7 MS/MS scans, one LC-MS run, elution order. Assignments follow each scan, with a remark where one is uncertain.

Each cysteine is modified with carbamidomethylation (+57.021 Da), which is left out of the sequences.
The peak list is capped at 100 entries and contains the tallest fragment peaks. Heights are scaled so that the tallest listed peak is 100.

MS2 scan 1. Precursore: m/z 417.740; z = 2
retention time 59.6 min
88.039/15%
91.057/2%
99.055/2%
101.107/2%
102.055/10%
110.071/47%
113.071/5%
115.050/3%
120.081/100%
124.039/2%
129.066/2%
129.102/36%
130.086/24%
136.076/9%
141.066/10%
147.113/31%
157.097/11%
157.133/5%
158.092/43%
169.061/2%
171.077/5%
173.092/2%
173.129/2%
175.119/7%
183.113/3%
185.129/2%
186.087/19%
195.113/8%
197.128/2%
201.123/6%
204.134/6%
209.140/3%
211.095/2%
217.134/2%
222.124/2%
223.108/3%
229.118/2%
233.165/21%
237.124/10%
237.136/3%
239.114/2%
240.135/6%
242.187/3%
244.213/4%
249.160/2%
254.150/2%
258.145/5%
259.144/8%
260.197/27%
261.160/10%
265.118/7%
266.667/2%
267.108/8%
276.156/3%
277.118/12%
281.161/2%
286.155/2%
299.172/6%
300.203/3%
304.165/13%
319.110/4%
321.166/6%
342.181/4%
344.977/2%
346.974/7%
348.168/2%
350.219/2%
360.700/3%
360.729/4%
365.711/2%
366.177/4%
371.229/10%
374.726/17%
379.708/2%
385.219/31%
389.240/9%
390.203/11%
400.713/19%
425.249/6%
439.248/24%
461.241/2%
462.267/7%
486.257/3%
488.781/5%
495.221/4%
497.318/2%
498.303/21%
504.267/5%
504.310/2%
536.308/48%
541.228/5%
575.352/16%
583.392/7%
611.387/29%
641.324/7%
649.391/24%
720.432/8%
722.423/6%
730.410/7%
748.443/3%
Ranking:
#1 NALFEIK, medium
#2 NALFELK, very low
The I/L forms fit the peaks equally well.
Peak annotations for the first candidate: 101.107 [immonium K], 102.055 [immonium E], 120.081 [immonium F], 129.102 [y1-H2O], 130.086 [y1-NH3], 147.113 [y1], 158.092 [a2], 169.061 [b2-NH3], 186.087 [b2], 242.187 [y2-H2O], 260.197 [y2], 281.161 [b3-H2O], 299.172 [b3], 371.229 [y3-H2O], 389.240 [y3], 390.203 [internal-LFE], 461.241 [internal-ALFE], 536.308 [y4], 649.391 [y5], 720.432 [y6]

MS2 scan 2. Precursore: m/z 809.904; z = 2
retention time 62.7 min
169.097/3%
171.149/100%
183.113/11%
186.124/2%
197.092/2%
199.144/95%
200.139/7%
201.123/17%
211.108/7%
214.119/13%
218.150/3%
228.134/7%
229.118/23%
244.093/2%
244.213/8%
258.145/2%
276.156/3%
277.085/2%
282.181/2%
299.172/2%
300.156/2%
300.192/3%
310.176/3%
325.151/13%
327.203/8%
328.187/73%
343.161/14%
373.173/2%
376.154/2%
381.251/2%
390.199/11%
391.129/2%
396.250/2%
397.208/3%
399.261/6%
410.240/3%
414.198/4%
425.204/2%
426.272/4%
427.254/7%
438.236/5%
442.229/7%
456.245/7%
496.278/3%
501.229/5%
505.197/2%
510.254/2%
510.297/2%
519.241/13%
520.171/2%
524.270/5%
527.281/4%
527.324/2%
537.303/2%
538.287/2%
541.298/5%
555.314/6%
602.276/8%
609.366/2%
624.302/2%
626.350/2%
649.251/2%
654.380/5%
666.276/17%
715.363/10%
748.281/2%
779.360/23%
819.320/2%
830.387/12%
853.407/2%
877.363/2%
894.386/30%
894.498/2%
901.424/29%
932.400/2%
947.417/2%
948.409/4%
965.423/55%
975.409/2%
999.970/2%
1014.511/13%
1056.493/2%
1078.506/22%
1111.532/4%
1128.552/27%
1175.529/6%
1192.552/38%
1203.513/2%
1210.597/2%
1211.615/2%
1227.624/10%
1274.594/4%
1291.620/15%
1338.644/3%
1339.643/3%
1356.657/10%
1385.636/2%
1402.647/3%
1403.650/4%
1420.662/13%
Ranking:
#1 VVEVNLADLM[Oxidation]ENEK, high
Peak annotations: 171.149 [a2], 186.124 [internal-VN-CO], 199.144 [b2], 200.139 [internal-NL-CO], 201.123 [internal-VE-CO], 211.108 [internal-VE-H2O], 214.119 [internal-VN], 228.134 [internal-NL], 229.118 [internal-VE], 244.093 [internal-EN], 258.145 [y2-H2O], 276.156 [y2], 277.085 [internal-M[Oxidation]E], 299.172 [internal-NLA], 300.156 [internal-LAD], 300.192 [a3], 310.176 [b3-H2O], 325.151 [internal-EVN-H2O], 327.203 [internal-VNL], 328.187 [b3], 343.161 [internal-EVN], 373.173 [y3-NH3], 376.154 [internal-DLM[Oxidation]], 390.199 [y3], 391.129 [internal-M[Oxidation]EN], 399.261 [a4], 414.198 [internal-NLAD], 427.254 [b4], 442.229 [internal-VEVN], 456.245 [internal-EVNL], 501.229 [y4-H2O], 505.197 [internal-DLM[Oxidation]E], 519.241 [y4], 520.171 [internal-M[Oxidation]ENE], 524.270 [b5-NH3], 541.298 [b5], 602.276 [y5-CH4SO], 649.251 [y5-NH3], 654.380 [b6], 666.276 [y5], 715.363 [y6-CH4SO], 779.360 [y6], 830.387 [y7-CH4SO], 877.363 [y7-NH3], 894.386 [y7], 901.424 [y8-CH4SO], 947.417 [y8-H2O], 965.423 [y8], 1014.511 [y9-CH4SO], 1078.506 [y9], 1128.552 [y10-CH4SO], 1175.529 [y10-NH3], 1192.552 [y10], 1227.624 [y11-CH4SO], 1274.594 [y11-NH3], 1291.620 [y11], 1356.657 [y12-CH4SO], 1402.647 [y12-H2O], 1403.650 [y12-H2O M+1], 1420.662 [y12]

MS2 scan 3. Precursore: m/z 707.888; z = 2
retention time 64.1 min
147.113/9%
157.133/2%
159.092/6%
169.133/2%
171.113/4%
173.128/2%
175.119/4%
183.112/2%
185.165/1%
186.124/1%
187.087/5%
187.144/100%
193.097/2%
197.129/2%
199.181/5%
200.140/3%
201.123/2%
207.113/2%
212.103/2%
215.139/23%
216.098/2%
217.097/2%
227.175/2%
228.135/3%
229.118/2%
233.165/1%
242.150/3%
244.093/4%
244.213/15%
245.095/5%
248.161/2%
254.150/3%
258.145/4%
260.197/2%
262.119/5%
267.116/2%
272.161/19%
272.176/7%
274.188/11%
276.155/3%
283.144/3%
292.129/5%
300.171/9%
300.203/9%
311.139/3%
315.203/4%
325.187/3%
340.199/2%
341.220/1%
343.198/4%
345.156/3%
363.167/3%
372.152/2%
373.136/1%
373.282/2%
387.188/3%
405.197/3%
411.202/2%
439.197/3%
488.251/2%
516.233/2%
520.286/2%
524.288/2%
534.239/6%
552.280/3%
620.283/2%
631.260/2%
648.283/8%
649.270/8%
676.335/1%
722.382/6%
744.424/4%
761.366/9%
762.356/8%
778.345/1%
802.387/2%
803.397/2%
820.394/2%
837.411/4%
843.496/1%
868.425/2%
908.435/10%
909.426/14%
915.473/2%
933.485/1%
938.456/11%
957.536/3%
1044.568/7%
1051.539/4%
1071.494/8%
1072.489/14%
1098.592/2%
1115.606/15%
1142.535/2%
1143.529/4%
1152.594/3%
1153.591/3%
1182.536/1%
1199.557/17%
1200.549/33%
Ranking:
#1 LWASNVNEQLLK, fairly high
Peak annotations: 147.113 [y1], 159.092 [immonium W], 260.197 [y2], 272.176 [a2], 300.171 [b2], 373.282 [y3], 744.424 [y6], 843.496 [y7], 957.536 [y8], 1044.568 [y9], 1115.606 [y10]
Likely co-fragmented peptide: TLGAYFINEEEK, charge 2, m/z 707.35; its peaks: 215.139 [b2], 272.161 [b3], 276.155 [y2], 343.198 [b4], 405.197 [y3], 534.239 [y4], 648.283 [y5], 761.366 [y6], 908.435 [y7], 1071.494 [y8], 1142.535 [y9], 1199.557 [y10]

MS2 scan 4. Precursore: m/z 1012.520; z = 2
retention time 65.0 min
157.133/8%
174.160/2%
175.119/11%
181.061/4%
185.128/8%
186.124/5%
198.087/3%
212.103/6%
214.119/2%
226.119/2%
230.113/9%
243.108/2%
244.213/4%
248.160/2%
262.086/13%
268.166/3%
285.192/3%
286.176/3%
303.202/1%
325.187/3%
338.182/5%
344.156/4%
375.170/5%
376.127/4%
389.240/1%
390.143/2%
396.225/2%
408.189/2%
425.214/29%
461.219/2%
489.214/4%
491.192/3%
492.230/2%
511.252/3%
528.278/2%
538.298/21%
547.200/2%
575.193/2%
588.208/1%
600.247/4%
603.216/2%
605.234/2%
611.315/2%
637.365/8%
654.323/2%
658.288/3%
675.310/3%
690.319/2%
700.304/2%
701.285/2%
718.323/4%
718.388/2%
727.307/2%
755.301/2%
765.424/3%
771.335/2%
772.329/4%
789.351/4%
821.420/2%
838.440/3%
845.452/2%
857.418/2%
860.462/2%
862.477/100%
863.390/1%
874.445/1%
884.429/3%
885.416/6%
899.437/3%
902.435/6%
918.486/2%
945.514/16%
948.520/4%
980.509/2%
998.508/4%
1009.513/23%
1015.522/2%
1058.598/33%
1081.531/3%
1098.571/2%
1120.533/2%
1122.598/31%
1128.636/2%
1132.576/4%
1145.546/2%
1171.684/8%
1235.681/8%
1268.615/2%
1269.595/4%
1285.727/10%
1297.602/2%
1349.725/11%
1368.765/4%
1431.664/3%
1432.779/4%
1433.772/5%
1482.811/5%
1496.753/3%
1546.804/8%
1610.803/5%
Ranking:
#1 ALTQNM[Oxidation]NILM[Oxidation]PQVISYR, high
Peak annotations: 157.133 [a2], 175.119 [y1], 185.128 [b2], 212.103 [internal-TQ-H2O], 226.119 [internal-PQ], 230.113 [internal-TQ], 243.108 [internal-QN], 262.086 [internal-NM[Oxidation]], 268.166 [b3-H2O], 286.176 [b3], 325.187 [internal-PQV], 338.182 [y2], 344.156 [internal-TQN], 375.170 [internal-M[Oxidation]NI], 376.127 [internal-NM[Oxidation]N], 390.143 [internal-QNM[Oxidation]], 396.225 [b4-H2O], 408.189 [y3-NH3], 425.214 [y3], 489.214 [internal-NM[Oxidation]NI], 491.192 [internal-TQNM[Oxidation]], 511.252 [b5-NH3], 528.278 [b5], 538.298 [y4], 611.315 [b6-CH4SO], 637.365 [y5], 658.288 [b6-NH3], 675.310 [b6], 765.424 [y6], 772.329 [b7-NH3], 789.351 [b7], 838.440 [b8-CH4SO], 845.452 [y7-NH3], 862.477 [y7], 874.445 [a8], 884.429 [b8-H2O], 885.416 [b8-NH3], 902.435 [b8], 945.514 [y8-CH4SO], 1009.513 [y8], 1015.522 [b9], 1058.598 [y9-CH4SO], 1122.598 [y9], 1171.684 [y10-CH4SO], 1235.681 [y10], 1285.727 [y11-CH4SO], 1349.725 [y11], 1496.753 [y12], 1546.804 [y13-CH4SO], 1610.803 [y13]

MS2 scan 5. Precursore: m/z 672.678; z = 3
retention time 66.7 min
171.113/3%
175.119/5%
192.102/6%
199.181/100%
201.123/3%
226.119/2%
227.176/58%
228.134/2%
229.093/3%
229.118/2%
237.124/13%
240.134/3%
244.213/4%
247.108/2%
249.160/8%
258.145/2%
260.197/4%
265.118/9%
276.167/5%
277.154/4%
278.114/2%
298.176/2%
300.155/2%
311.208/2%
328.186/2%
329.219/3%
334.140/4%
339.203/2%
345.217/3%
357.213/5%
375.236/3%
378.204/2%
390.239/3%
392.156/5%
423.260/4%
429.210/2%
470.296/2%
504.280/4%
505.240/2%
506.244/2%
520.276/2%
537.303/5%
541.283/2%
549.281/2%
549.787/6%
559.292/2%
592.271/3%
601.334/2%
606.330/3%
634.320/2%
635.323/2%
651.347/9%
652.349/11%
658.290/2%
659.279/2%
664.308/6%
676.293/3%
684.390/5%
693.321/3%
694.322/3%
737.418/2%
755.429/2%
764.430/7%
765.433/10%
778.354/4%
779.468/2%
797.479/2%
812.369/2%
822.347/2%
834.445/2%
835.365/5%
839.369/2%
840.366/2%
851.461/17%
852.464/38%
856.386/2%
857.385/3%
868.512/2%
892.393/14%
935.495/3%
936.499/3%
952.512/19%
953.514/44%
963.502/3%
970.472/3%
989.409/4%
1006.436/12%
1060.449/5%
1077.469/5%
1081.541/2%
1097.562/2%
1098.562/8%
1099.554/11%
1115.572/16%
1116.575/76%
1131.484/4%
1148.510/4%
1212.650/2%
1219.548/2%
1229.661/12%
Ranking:
#1 IGSVIVDLAAANGGNCEVTR, high
Peak annotations: 171.113 [b2], 175.119 [y1], 240.134 [b3-H2O], 258.145 [b3], 276.167 [y2], 329.219 [a4], 339.203 [b4-H2O], 357.213 [b4], 375.236 [y3], 470.296 [b5], 504.280 [y4], 664.308 [y5], 684.390 [b7], 778.354 [y6], 779.468 [b8-H2O], 797.479 [b8], 835.365 [y7], 868.512 [b9], 892.393 [y8], 989.409 [y9-NH3], 1006.436 [y9], 1060.449 [y10-NH3], 1077.469 [y10], 1131.484 [y11-NH3], 1148.510 [y11], 1219.548 [y12]

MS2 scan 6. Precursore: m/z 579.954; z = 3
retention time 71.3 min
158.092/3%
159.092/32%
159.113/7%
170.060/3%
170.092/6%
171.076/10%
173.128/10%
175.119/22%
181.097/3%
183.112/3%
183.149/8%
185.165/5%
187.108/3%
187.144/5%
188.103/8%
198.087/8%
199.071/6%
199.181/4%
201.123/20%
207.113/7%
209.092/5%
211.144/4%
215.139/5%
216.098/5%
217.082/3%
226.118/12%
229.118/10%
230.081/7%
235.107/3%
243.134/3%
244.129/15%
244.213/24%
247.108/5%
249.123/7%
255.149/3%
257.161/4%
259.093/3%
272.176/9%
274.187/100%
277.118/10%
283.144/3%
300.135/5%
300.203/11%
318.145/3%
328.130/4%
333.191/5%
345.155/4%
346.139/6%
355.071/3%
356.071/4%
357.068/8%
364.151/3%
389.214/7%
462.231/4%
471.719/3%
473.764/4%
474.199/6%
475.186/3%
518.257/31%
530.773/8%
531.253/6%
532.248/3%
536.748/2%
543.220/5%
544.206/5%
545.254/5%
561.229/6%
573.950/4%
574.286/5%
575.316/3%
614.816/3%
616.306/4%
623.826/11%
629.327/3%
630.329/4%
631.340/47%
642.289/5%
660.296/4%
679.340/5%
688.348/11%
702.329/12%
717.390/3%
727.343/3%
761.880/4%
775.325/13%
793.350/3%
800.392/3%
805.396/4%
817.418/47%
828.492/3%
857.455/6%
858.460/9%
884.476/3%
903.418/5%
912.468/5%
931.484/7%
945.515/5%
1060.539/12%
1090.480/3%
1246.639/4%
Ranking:
#1 QSFESVDKWIEDVR, high
Peak annotations: 158.092 [y1-NH3], 159.092 [immonium W], 159.113 [internal-SV-CO], 175.119 [y1], 187.108 [internal-SV], 188.103 [a2], 198.087 [b2-H2O], 199.071 [b2-NH3], 207.113 [internal-SF-CO], 215.139 [internal-IE-CO], 216.098 [b2], 217.082 [internal-ES], 235.107 [internal-SF], 243.134 [internal-IE], 244.129 [internal-DK], 249.123 [internal-FE-CO], 257.161 [y2-NH3], 274.187 [y2], 277.118 [internal-FE], 345.155 [b3-H2O], 346.139 [b3-NH3], 364.151 [internal-SFE], 389.214 [y3], 474.199 [b4-H2O], 475.186 [b4-NH3], 518.257 [y4], 530.773 [y8 2+], 545.254 [b9-H2O 2+], 561.229 [b5-H2O], 573.950 [p-H2O 3+], 574.286 [p-H2O 3+ M+1], 614.816 [y10-H2O 2+], 623.826 [y10 2+], 631.340 [y5], 660.296 [b6-H2O], 679.340 [y11-H2O 2+], 688.348 [y11 2+], 761.880 [y12 2+], 775.325 [b7-H2O], 800.392 [y6-NH3], 805.396 [y13 2+], 817.418 [y6], 903.418 [b8-H2O], 945.515 [y7], 1060.539 [y8], 1090.480 [b9-NH3], 1246.639 [y10]
Likely co-fragmented peptide: DLLDQLEASR, charge 2, m/z 580.30; its peaks: 229.118 [b2], 333.191 [y3], 462.231 [y4], 575.316 [y5], 931.484 [y8]

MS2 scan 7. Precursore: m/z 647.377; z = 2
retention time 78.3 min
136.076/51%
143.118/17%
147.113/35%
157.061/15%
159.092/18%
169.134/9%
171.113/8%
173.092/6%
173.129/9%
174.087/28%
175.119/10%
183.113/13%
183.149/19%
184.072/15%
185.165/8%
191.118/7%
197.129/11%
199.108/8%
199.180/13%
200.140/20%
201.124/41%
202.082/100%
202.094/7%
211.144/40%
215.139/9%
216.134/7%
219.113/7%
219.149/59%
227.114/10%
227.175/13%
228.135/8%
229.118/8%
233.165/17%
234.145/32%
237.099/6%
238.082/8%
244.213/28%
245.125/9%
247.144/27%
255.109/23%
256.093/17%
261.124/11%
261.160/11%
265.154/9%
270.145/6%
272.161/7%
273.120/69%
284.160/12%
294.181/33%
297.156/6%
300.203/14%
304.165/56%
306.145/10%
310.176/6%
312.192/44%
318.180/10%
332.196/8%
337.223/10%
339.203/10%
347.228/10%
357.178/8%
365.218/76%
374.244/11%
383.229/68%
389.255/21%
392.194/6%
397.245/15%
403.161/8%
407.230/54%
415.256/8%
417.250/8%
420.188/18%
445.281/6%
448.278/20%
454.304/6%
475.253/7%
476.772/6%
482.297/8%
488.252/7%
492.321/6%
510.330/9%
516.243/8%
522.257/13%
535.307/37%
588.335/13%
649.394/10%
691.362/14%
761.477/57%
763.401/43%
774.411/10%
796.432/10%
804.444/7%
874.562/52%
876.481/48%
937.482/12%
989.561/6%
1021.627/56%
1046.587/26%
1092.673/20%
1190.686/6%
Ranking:
#1 NSAFLLLSTISK, high
Peak annotations: 147.113 [y1], 174.087 [a2], 184.072 [b2-H2O], 202.082 [b2], 216.134 [y2-H2O], 234.145 [y2], 245.125 [a3], 255.109 [b3-H2O], 256.093 [b3-NH3], 273.120 [b3], 306.145 [internal-SAF], 332.196 [internal-AFL], 347.228 [y3], 374.244 [internal-FLL], 392.194 [a4], 403.161 [b4-NH3], 415.256 [internal-LLST], 420.188 [b4], 445.281 [internal-AFLL], 448.278 [y4], 516.243 [b5-NH3], 535.307 [y5], 761.477 [y7], 874.562 [y8], 1021.627 [y9], 1092.673 [y10]
Likely co-fragmented peptide: VFGIIGAIDPYK, charge 2, m/z 646.87; its peaks: 247.144 [b2], 304.165 [b3], 310.176 [y2], 407.230 [y3], 417.250 [b4], 522.257 [y4], 763.401 [y7], 876.481 [y8], 989.561 [y9], 1046.587 [y10]

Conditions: Sample from Entamoeba histolytica HM-1:IMSS. Sample details: strain: HM-1:IMSS; material: trophozoites; genotype: HA-EhRacM overexpression; treatment: DSP crosslinking; medium: BIS medium; extract: anti-HA co-immunoprecipitation eluate. The sample was digested using trypsin. Acquisition instrument: Orbitrap Fusion Lumos.